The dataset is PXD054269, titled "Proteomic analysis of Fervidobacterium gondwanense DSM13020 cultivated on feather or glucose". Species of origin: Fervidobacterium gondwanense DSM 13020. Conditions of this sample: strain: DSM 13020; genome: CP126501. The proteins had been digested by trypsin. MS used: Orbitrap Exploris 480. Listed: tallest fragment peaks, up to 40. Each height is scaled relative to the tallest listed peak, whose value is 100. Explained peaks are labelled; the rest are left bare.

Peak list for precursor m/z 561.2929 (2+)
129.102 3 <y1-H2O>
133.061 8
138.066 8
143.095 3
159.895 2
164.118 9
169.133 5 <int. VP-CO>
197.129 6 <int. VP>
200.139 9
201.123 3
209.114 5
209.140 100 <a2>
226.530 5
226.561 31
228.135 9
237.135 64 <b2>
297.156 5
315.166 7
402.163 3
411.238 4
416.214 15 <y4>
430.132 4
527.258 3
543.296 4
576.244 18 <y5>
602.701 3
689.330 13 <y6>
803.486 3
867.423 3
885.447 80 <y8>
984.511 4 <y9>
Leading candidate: HVPVIC[Carbamidomethyl]GPDK
Conf.: very high, 99%
PTMs: carbamidomethylation on C6; Calculated monoisotopic mass: 1120.5699 Da; Precursor error: +1.2 ppm; Backbone bonds with an ion: 5 of 9; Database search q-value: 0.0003; From protein: Superoxide reductase (SAMN02745226_01394, A0A1M7SZK6); Position in protein: 16-25; Observed mass: 1120.571 Da